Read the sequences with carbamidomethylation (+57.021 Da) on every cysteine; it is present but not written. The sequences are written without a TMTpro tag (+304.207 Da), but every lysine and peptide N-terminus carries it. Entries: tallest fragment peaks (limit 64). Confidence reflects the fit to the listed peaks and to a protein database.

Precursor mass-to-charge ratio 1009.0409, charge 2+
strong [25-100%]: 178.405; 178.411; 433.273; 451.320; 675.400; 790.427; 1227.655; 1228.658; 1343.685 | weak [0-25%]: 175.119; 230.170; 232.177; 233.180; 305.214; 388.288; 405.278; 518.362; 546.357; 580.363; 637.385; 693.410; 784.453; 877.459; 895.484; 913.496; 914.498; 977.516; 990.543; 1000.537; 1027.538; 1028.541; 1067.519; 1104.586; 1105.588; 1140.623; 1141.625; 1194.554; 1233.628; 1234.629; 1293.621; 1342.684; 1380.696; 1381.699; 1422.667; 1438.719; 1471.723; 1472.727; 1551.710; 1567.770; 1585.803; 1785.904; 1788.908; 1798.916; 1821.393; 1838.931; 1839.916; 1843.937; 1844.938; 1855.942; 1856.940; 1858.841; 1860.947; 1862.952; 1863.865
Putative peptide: QLEN(+0.98)SLNEFGEK 0.99
Mods: deamidation on N4 | Calculated monoisotopic mass: 2016.0661 Da | Precursor mass error: +0.6 ppm | Explained intensity: 42% | Precursor neutral mass: 2016.067 Da | Residues whose order the peaks leave open: none
Fragment matches: 305.214 is intact tag | 405.278 is a1 | 433.273 is b1 | 451.320 is y1 | 518.362 is a2 | 546.357 is b2 | 580.363 is y2 | 637.385 is y3 | 675.400 is b3 | 784.453 is y4 | 790.427 is b4 | 877.459 is b5 | 895.484 is y5-H2O | 913.496 is y5 | 914.498 is y5 isotope | 990.543 is b6 | 1027.538 is y6 | 1028.541 is y6 isotope | 1104.586 is b7 | 1140.623 is y7 | 1141.625 is y7 isotope | 1227.655 is y8 | 1233.628 is b8 | 1342.684 is y9 | 1380.696 is b9 | 1471.723 is y10 | 1567.770 is y11-NH3

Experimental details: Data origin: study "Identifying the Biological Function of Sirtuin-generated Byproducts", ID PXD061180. The sample analysed here came from Homo sapiens. Conditions of this sample: strain: HCT116; material: cell lysate; extract: soluble fraction after 48-58 °C heat gradient; multiplexed treatments: water control, O-acetyl-ADP-ribose, ADP-ribose, nicotinamide, NAD, AMP (1 mM each). Proteins were subjected to digestion with trypsin. Spectra from Orbitrap Fusion Lumos, fragmentation method HCD.